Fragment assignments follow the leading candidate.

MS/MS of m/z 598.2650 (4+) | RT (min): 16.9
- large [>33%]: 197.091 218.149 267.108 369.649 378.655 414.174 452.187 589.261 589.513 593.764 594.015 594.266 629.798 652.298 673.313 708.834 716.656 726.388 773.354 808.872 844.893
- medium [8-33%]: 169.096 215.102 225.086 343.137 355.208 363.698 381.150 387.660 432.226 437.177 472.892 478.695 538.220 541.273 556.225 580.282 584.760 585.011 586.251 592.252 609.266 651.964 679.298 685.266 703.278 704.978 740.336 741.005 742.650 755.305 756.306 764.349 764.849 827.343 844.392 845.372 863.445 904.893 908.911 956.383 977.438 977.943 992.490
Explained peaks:
  215.102 a2
  218.149 y2
  225.086 b2-H2O
  267.108 HE internal
  343.137 b6-H2O++
  355.208 y3
  363.698 y7++
  378.655 b7-H2O++
  381.150 GGEH internal
  387.660 b7++
  414.174 b8-H2O++
  432.226 y8++
  437.177 b4
  472.892 y13+++
  478.695 b9-H2O++
  541.273 y5
  556.225 b5-H2O
  580.282 y6-H2O
  593.764 p-H2O++++
  594.015 p-NH3++++
  594.266 p-NH3++++ iso1
  629.798 y11++
  651.964 y18+++
  652.298 y18+++ iso1
  673.313 y12++
  685.266 b6-H2O
  703.278 b6
  708.834 y13++
  716.656 y20+++
  726.388 y7
  740.336 y21+++
  755.305 b14-H2O++
  756.306 b7-H2O
  764.349 y14-H2O++
  764.849 y14-H2O++ iso1
  773.354 y14++
  808.872 y15++
  827.343 b8-H2O
  844.392 y16++
  844.893 y16++ iso1
  863.445 y8
  908.911 y17++
  956.383 b9-H2O
  977.438 y18++
  977.943 y18++ iso1
  992.490 y9
ID: (+42.01)-EAGHHEAAEASHEEHKGGEHAK
Probability correct: 60%
Neutral mass: 2389.031 Da

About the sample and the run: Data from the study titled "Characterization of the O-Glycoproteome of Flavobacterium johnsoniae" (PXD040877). Organism: Flavobacterium johnsoniae UW101. Recorded for this sample: strain: UW101; material: soluble fraction; extract: SDS-PAGE gel bands, trypsin digest. Protein cleavage by trypsin. Mass spectrometer: Orbitrap Fusion Lumos.